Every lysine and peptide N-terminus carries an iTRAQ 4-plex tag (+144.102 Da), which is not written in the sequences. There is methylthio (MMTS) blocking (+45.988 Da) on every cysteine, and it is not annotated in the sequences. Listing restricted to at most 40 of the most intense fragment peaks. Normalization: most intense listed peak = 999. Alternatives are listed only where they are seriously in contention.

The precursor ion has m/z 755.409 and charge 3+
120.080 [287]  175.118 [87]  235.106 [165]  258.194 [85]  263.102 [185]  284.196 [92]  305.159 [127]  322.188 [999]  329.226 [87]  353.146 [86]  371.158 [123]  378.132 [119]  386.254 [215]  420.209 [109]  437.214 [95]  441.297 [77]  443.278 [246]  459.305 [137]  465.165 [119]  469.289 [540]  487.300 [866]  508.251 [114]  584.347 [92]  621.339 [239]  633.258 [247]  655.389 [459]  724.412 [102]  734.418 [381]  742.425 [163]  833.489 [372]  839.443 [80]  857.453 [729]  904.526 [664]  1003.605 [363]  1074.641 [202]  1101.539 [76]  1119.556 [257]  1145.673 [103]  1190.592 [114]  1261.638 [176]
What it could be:
  LAGTPASDFDAAVAVLIADFR (confidence 0.99)
Molecular formula: C100[13C]3H162N25[15N]O31; Matched intensity: 92%; Bonds covered: 19 of 20; From protein: Transketolase (tkt-2, B7JBD0); Location: 328-348; Precursor neutral mass: 2263.205 Da
Fragment assignments: y2 322.19, b4 487.30, b8 857.45, y8 904.53, b4-H2O 469.29, b6 655.39, y6 734.42, y7 833.49, y9 1003.61, imm(F) 120.08, b10 1119.56, y5 621.34, b3 386.25, y10 1074.64, int. DF 263.10, b12 1261.64, int. DF-CO 235.11, b7 742.43, a4 459.31, y2-NH3 305.16, int. PASD 371.16, int. DFD 378.13, int. SDFD 465.17, b11 1190.59, y4 508.25, y11 1145.67, b7-H2O 724.41, y3 437.21, int. AVL 284.20, b5 584.35, y1 175.12, b2 329.23, b1 258.19, b8-H2O 839.44, b10-H2O 1101.54

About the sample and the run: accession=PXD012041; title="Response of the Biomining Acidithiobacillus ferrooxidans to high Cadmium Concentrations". Source organism: Acidithiobacillus ferrooxidans ATCC 53993. Recorded for this sample: strain: ATCC 53993; material: cells; itraq mix: control (114), adapted to 100 mM CdSO4 (115), 60 min shock in 75 mM CdSO4 (116). Protease: trypsin. Acquired on TripleTOF 5600.